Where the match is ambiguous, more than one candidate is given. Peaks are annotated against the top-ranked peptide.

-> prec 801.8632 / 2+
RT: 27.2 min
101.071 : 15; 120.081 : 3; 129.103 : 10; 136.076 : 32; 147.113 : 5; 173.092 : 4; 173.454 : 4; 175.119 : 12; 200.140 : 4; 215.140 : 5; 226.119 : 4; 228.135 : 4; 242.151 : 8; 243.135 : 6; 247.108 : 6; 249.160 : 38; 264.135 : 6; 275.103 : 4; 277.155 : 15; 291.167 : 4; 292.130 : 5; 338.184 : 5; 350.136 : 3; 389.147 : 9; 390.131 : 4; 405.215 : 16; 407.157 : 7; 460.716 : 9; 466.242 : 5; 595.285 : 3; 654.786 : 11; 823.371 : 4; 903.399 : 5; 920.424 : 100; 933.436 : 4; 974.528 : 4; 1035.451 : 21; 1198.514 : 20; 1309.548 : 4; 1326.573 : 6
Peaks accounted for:
mz,ion
101.071,immonium Q
136.076,immonium Y
175.119,y_1
242.151,internal-LQ
249.160,a_2
264.135,internal-QY-CO
277.155,b_2
292.130,internal-QY
338.184,y_2
405.215,b_3
407.157,internal-QYD
460.716,y_7^2
466.242,y_3
595.285,y_4
654.786,y_10-H2O^2
823.371,y_6
903.399,y_7-NH3
920.424,y_7
1035.451,y_8
1198.514,y_9
1309.548,y_10-NH3
1326.573,y_10
Candidate sequences:
1. YLQYDPNNEQYR | 99%
PTMs: none | Precursor mass error: +0.5 ppm | Explained intensity: 80% | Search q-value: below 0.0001 | Residues the ladder does not order: Y1-L2

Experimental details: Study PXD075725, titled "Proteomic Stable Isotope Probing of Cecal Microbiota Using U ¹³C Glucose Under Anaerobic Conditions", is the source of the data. Conditions of this sample: organism: mouse cecal microbiota; treatment: 100% U-13C glucose labelling; medium: deoxygenated M9 medium with 0.3 g/L sodium thioglycolate; setting: anaerobic incubation. The protein sample was treated with trypsin for digestion. Fragmentation was carried out by HCD, with Orbitrap Fusion Lumos as the instrument.